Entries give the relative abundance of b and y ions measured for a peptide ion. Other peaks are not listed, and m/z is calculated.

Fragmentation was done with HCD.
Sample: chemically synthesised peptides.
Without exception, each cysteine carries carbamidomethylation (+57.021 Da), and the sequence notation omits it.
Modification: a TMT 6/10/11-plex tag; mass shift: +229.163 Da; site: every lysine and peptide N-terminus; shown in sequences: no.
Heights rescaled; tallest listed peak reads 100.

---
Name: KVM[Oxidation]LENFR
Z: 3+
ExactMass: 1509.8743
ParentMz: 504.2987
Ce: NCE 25
mz: [668.8886,538.3329,595.3544,175.1190,294.2177,343.7519,436.2303,417.2696,473.8116,825.3923,924.4608,565.2729,322.1874]
intensity: [100,93,81,69,50,49,41,36,24,17,12,11,9]
annotation: ["b7²⁺","b5²⁺","b6²⁺","y1","b1²⁺","b2²⁺","y3","b3²⁺","b4²⁺","y6","y7","y4","y2"]

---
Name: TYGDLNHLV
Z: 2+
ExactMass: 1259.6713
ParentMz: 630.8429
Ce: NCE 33
mz: [893.4566,515.7614,666.3297,572.3034,779.4137,368.2292,231.1703,1030.5155,331.2179,551.3027,595.3562,482.2722]
intensity: [100,86,29,21,16,9,6,5,3,2,2,1]
annotation: ["b6","b7²⁺","b4","b8²⁺","b5","y3","y2","b7","b1","b3","y5","y4"]

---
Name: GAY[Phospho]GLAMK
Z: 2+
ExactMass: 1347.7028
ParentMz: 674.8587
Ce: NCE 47
mz: [376.2757,287.1917,358.2288,507.3162,578.3533,658.2799,771.3640,601.2584,842.4011,748.4589,973.4416,991.4885]
intensity: [100,74,67,43,39,39,37,26,20,13,4,3]
annotation: ["y1","b1","b2","y2","y3","b4","b5","b3","b6","y5","b7","y6"]

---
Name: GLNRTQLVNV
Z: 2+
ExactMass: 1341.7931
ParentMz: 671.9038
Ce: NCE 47
mz: [400.2757,450.2667,514.3187,287.1917,771.4675,232.1292,506.8087,386.2374,829.4890,899.5260,556.3429,613.3644,118.0863,670.4198,1012.6101,943.5320]
intensity: [100,91,83,63,33,31,31,24,17,17,16,13,10,7,6,3]
annotation: ["b2","b6²⁺","b3","b1","b5","y2","b7²⁺","b5²⁺","y7","b6","b8²⁺","b9²⁺","y1","b4","b7","y8"]

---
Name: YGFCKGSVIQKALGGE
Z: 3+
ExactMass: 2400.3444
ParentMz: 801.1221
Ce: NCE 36
mz: [679.3705,629.8364,393.2336,735.9126,799.9419,803.4824,1005.0663,931.5410,557.8096,1044.6251,450.2550,586.3204,597.3234,1114.6119,903.0214,978.5709,757.3541,148.0604,262.1034,1287.7469,823.0061,976.5556,1143.6935,205.0819,375.1874,1357.7339,1014.0894,1230.7255,1258.6654,446.2245,1470.8179]
intensity: [100,93,78,63,47,44,43,38,34,31,25,24,24,19,18,15,13,10,10,10,9,9,9,7,6,6,4,4,4,3,3]
annotation: ["b8²⁺","b7²⁺","b1","b9²⁺","b10²⁺","y6","y15²⁺","y7","b5²⁺","y8","b2","b6²⁺","b3","b5","y13²⁺","b11²⁺","b4","y1","y3","y11","y12²⁺","y14²⁺","y9","y2","y4","b8","b12²⁺","y10","b7","y5","b9"]

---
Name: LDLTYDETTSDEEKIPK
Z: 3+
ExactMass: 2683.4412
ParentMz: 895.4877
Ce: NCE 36
mz: [473.3285,458.2812,601.3815,950.5032,1050.0253,472.3389,1106.5673,672.4130,343.2543,571.3653,376.2757,867.9799,586.4125,536.8602,1079.5458,1114.0909,1483.7002,835.4763,1171.6044,803.4586,1007.0251,1057.5490,702.4109,925.4934,1180.5935,658.8950,752.9348,943.6705,1072.7130,1281.6412,1403.8146,1612.7428,1741.7853,1201.7556,1316.7826,1504.8623,1605.9100]
intensity: [100,48,37,29,25,18,18,17,15,15,14,14,13,11,10,10,10,8,8,7,7,7,6,6,5,4,4,4,3,3,3,3,3,2,2,2,1]
annotation: ["y2","b2","y6²⁺","b6","b14²⁺","y4²⁺","b15²⁺","b4","b1","b3","y1","y11²⁺","y3","y5²⁺","b7","y15²⁺","b11","b5","y16²⁺","y10²⁺","y13²⁺","y14²⁺","y8²⁺","y12²⁺","b8","y7²⁺","y9²⁺","y4","y5","b9","y8","b12","b13","y6","y7","y9","y10"]

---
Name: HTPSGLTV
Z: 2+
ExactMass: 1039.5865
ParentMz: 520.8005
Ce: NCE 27
mz: [462.2610,411.7372,219.1339,822.4671,355.1952,468.2768,709.3831,573.3243,652.3616,326.6844,367.2291,118.0863,923.5148,332.2180,389.2395,674.3719]
intensity: [100,94,81,61,45,25,23,10,7,6,6,5,4,2,2,1]
annotation: ["b7²⁺","b6²⁺","y2","b6","b5²⁺","b2","b5","y6","b4","b4²⁺","b1","y1","b7","y3","y4","y7"]

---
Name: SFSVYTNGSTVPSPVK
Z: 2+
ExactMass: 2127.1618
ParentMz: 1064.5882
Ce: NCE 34
mz: [756.4817,572.3969,376.2757,650.3711,551.3027,813.4344,1372.6946,1273.6262,914.4821,464.2707,1172.5785,317.2022,855.5501,1028.5250,1478.8052,659.4290,1100.6512,1315.7419,1214.6942,1085.5465,956.5978,1043.6299]
intensity: [100,46,35,27,25,23,17,14,13,11,10,8,8,8,7,6,6,6,5,4,3,3]
annotation: ["y5","y3","y1","b4","b3","b5","b11","b10","b6","b2","b9","b1","y6","b7","y12","y4","y9","y11","y10","b8","y7","y8"]

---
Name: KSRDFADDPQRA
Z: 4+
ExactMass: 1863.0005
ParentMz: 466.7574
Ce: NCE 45
mz: [471.2674,315.8676,426.9117,374.2146,246.1561,473.2977,639.8640,697.3774,277.5253,236.1373,294.2177,337.7337,586.2944,364.8904,388.5694,415.7843,701.3213]
intensity: [100,32,28,11,8,8,8,7,6,5,4,4,4,2,2,2,2]
annotation: ["y4","b4³⁺","b7³⁺","y3","y2","b4²⁺","b7²⁺","b8²⁺","b3³⁺","y4²⁺","b1²⁺","b2²⁺","y5","b5³⁺","b6³⁺","b3²⁺","y6"]

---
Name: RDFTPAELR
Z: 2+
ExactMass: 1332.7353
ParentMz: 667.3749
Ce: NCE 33
mz: [288.2030,1046.5469,175.1190,948.4785,833.4516,523.7770,386.2713,1159.6309,580.3191,501.2982,917.5042]
intensity: [100,63,45,27,21,17,15,13,10,6,4]
annotation: ["y2","b7","y1","y8","y7","b7²⁺","b1","b8","b8²⁺","b2","b6"]

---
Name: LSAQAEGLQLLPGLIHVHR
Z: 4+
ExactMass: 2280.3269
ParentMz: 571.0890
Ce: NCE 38
mz: [928.5475,629.3820,464.7774,886.4832,501.3234,548.3052,700.4191,430.2863,831.4948,661.3893,175.1190,343.2543,829.4617,411.2463,312.1779,1041.6316,416.2510,274.6562,521.3195,774.4733,999.5672,1154.7157,331.1983,387.7403,1127.6259]
intensity: [100,72,53,45,44,36,31,25,21,19,18,17,17,15,14,13,9,6,6,6,5,5,3,2,2]
annotation: ["y8","b4","y8²⁺","b7","b3","y4","b5","b2","y7","y5","y1","b1","b6","y3","y2","y9","y7²⁺","y4²⁺","y9²⁺","y6","b8","y10","y5²⁺","y6²⁺","b9"]

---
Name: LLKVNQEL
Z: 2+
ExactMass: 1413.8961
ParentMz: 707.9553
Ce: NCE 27
mz: [642.4080,577.8867,456.8360,343.2543,513.8574,1072.6564,456.3383,959.5723,912.6647,503.2460,813.5963,1026.7075,389.2031]
intensity: [100,36,13,12,12,10,7,6,5,3,3,3,2]
annotation: ["b7²⁺","b6²⁺","b4²⁺","b1","b5²⁺","y7","b2","y6","b4","y4","b3","b5","y3"]